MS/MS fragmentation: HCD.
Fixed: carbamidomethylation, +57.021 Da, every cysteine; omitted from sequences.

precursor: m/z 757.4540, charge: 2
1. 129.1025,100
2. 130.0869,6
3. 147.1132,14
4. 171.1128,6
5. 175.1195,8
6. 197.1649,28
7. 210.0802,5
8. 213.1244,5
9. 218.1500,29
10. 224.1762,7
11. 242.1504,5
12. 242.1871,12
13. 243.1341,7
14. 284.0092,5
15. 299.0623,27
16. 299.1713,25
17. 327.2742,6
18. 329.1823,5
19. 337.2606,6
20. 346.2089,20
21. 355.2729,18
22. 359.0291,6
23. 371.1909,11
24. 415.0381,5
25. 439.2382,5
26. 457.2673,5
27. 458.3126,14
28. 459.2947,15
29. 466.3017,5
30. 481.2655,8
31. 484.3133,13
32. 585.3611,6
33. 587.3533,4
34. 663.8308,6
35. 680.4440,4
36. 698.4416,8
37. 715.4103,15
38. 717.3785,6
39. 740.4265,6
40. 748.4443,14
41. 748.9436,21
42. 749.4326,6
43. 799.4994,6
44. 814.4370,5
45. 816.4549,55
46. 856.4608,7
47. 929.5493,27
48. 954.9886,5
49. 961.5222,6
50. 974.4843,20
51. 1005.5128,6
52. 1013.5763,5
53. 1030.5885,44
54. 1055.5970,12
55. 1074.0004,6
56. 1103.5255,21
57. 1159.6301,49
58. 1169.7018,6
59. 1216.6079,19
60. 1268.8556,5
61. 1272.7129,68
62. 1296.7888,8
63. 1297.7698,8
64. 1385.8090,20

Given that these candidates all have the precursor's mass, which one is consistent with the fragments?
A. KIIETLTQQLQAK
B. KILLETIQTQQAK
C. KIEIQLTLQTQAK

A = KIIETLTQQLQAK. The b and y ion matches total 19 for A, 10 for B and 8 for C.

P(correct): 99%
Peak assignments:
ion	m/z
y1-H2O	129.1025
y11	1272.7129
y7	816.4549
y10	1159.6301
y9	1030.5885
y2	218.1500
y8	929.5493
p-NH3(2+)	748.9436
y3	346.2089
y12	1385.8090
b3	355.2729
y6	715.4103
y4	459.2947
y1	147.1132
p-H2O(2+)	748.4443
b4	484.3133
b2	242.1871
b9	1055.5970
b6	698.4416
b2-H2O	224.1762
internal IE	243.1341
b5	585.3611
b7	799.4994
y1-NH3	130.0869
a3	327.2742
b3-H2O	337.2606
y3-NH3	329.1823
y9-NH3	1013.5763
b4-H2O	466.3017
internal QL	242.1504
internal IIET	457.2673
y5	587.3533
b6-H2O	680.4440